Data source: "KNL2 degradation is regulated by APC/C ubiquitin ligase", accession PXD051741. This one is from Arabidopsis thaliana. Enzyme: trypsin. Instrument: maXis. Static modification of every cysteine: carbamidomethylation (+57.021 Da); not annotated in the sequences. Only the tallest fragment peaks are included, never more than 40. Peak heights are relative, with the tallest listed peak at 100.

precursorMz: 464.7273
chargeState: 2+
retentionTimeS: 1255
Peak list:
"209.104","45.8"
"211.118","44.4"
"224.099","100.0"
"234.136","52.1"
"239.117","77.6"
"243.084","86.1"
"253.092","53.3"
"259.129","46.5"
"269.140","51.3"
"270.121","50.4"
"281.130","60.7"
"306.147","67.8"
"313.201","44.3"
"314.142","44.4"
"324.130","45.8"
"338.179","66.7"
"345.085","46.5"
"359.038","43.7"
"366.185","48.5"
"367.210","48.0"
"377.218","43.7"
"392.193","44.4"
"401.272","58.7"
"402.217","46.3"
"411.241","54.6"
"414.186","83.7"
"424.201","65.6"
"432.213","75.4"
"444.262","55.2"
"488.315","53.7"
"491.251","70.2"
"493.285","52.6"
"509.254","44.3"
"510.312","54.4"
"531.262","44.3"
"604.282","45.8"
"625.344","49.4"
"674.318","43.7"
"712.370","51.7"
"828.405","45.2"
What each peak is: 411.241 (y3), 510.312 (y4), 625.344 (y5), 712.370 (y6), 493.285 (y4-NH3)
Top hit: TDSDVVHR
Confidence: moderate, 80%
Precursor neutral mass: 927.440 Da